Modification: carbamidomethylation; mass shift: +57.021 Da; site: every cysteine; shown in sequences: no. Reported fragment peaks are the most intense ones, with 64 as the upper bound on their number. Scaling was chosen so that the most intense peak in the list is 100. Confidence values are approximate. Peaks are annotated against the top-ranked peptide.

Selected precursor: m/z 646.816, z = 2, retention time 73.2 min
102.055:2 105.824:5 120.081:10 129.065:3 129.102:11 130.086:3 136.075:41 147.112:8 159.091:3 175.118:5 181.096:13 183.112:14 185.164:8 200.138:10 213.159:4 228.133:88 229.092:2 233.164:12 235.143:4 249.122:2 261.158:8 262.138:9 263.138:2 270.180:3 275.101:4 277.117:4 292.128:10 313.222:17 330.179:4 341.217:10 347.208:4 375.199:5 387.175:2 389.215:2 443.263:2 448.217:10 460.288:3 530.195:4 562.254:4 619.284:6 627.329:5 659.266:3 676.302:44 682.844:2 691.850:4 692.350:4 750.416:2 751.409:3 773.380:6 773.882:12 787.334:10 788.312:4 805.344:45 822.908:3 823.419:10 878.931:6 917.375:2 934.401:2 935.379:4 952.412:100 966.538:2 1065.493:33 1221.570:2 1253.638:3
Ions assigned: y8 (952.412) | b3 (228.133) | y7 (805.344) | y6 (676.302) | y9 (1065.493) | a4 (313.222) | internal IF-CO (233.164) | y1-H2O (129.102) | y3 (448.217) | b4 (341.217) | a3 (200.138) | y7-H2O (787.334) | immonium F (120.081) | y2 (262.138) | internal IF (261.158) | y1 (147.112) | internal VI-CO (185.164) | y5 (619.284) | internal FE (277.117) | y8-NH3 (935.379) | y7-NH3 (788.312) | internal VI (213.159) | y4 (562.254) | y1-NH3 (130.086) | internal GVI (270.180) | immonium W (159.091) | b2 (129.065) | internal GGN (229.092) | y8-H2O (934.401) | internal FE-CO (249.122) | immonium E (102.055)
Top candidate: AGVIFEGGNWDK (prob. 99%)
Matched intensity: 71%
Backbone bonds with an ion: 10 of 11
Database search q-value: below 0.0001
Precursor neutral mass: 1291.617 Da

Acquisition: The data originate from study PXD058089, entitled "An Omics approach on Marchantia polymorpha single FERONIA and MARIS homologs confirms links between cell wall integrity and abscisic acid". The specimen is from Marchantia polymorpha. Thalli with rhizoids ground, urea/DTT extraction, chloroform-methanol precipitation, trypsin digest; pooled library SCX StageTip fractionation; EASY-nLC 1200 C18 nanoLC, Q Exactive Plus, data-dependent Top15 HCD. Recorded for this sample: run type: fraction series; material: thallus with rhizoids; pooled conditions: Tak-1, Tak-2, Mpfer-1, Mpmri-1; extract: strong cation exchange fractionation; fraction: SCX fraction 8. Digestion: trypsin. Spectra were acquired by HCD fragmentation; the instrument was Q Exactive Plus.